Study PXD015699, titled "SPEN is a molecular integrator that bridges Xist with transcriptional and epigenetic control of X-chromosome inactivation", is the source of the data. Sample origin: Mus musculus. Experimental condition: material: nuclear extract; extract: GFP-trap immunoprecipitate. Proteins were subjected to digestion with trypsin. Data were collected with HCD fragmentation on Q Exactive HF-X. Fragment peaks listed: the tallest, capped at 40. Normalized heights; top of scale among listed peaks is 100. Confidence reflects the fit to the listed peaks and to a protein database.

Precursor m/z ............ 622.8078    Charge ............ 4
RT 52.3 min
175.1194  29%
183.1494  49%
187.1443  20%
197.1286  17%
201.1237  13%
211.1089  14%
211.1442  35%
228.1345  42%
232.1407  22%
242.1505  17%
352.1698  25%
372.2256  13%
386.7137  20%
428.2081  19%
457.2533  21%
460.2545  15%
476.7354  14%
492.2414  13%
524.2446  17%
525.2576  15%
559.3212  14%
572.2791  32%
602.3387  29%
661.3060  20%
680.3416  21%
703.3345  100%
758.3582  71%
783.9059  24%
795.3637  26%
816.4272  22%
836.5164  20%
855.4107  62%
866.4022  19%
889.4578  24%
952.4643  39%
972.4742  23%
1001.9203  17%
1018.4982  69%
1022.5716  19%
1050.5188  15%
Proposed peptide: EIRESTGAQVQVAGDMLPNSTER
Match confidence: 0.60
Annotation: {"175.1194": "y1", "492.2414": "y4", "703.3345": "y6", "352.1698": "y6(2+)", "816.4272": "y7", "972.4742": "b9"}